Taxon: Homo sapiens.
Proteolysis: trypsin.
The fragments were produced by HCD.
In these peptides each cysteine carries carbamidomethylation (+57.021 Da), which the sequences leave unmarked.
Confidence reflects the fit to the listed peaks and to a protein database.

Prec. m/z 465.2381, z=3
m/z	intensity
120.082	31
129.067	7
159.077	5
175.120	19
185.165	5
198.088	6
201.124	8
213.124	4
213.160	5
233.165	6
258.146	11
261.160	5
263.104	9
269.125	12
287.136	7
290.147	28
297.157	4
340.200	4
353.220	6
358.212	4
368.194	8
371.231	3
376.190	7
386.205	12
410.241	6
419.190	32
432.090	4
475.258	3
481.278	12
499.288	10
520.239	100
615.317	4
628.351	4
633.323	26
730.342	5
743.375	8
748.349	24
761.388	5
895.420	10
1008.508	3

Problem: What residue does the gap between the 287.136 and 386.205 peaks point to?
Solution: The separation is 99.069, consistent with valine (V) at residue mass 99.068.

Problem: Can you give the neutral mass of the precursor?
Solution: 1392.692 Da; that is (m/z − 1.00728) times 3.

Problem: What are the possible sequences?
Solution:
  GASAVLFDITEDR - 0.99

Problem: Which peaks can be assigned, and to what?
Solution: 120.082 = immonium F; 129.067 = b2+; 159.077 = internal AS; 175.120 = y1+; 185.165 = internal VL-CO; 198.088 = b3-H2O+; 213.160 = internal VL; 233.165 = internal LF-CO; 258.146 = internal SAV; 261.160 = internal LF; 263.104 = internal FD; 269.125 = b4-H2O+; 287.136 = b4+; 290.147 = y2+; 358.212 = a5+; 368.194 = b5-H2O+; 371.231 = internal SAVL; 376.190 = internal LFD; 386.205 = b5+; 419.190 = y3+; 475.258 = internal VLFD; 481.278 = b6-H2O+; 499.288 = b6+; 520.239 = y4+; 615.317 = y5-H2O+; 628.351 = b7-H2O+; 633.323 = y5+; 730.342 = y6-H2O+; 743.375 = b8-H2O+; 748.349 = y6+; 761.388 = b8+; 895.420 = y7+; 1008.508 = y8+

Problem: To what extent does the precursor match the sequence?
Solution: The error is +2.8 ppm relative to the theoretical m/z of 465.2368.

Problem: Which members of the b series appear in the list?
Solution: b2, b4, b5, b6 and b8.

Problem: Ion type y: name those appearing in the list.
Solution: y1, y2, y3, y4, y5, y6, y7 and y8.

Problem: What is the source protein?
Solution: E3 ubiquitin-protein ligase RNF43 (RNF43, Q68DV7), residues 133 to 145.